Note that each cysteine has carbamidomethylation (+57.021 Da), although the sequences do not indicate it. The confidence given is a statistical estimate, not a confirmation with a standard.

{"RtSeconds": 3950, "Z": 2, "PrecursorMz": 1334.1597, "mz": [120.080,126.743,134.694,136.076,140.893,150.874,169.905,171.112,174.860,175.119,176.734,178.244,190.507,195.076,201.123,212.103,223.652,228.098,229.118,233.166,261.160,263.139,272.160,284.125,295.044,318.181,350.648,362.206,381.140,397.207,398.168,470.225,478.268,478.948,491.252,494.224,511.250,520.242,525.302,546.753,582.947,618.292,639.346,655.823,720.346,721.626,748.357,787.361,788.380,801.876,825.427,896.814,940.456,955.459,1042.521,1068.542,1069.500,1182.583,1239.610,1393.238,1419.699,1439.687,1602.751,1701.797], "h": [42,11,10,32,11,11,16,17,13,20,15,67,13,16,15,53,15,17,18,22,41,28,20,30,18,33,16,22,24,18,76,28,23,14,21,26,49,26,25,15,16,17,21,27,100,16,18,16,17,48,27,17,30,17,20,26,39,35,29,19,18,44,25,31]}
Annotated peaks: b2 +NP = 212.103, b4 +AD = 398.168, b5 +L = 511.250, b6 +K = 639.346, b7 +W = 825.427, b8 +D = 940.456, b9 +E = 1069.500, b10 +I = 1182.583, b11 +G = 1239.610, b12 2+ +A = 655.823, b13 +E = 1439.687, b13 2+ = 720.346, b14 +Y = 1602.751, b14 2+ = 801.876, b15 +V = 1701.797, y3-H2O = 362.206, b2-NH3 = 195.076, b4-NH3 = 381.140, b5-NH3 = 494.224, internal-IG = 171.112, internal-DL-CO = 201.123, internal-DL = 229.118, internal-LF-CO = 233.166, internal-LF = 261.160, internal-YV = 263.139, internal-TGL = 272.160, internal-PAD = 284.125, internal-GLF = 318.181, internal-PADL = 397.207, internal-EYVV = 491.252, internal-PADLK = 525.302, imm. F = 120.080, imm. Y = 136.076
First choice: NPADLKWDEIGAEYVVESTGLFLT
Match confidence: 0.99
Calculated monoisotopic mass: 2666.3116 Da; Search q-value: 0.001; Order not fixed by the main ion series: N1-P2, A3-D4, V16-T24

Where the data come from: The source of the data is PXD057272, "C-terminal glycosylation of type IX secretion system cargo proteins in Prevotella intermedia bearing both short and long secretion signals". Organism(s): Prevotella intermedia ATCC 25611 = DSM 20706. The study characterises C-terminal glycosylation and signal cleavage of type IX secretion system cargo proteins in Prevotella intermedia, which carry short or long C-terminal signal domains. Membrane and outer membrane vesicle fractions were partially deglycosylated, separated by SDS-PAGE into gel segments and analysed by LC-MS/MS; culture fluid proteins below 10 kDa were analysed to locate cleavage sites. Experimental condition: strain: ATCC 25611; medium: brain-heart infusion and tryptic soy broth with hemin, vitamin K and cysteine; time: 24 h growth. Enzyme used for proteolysis: trypsin. MS/MS acquired on Orbitrap Fusion Lumos.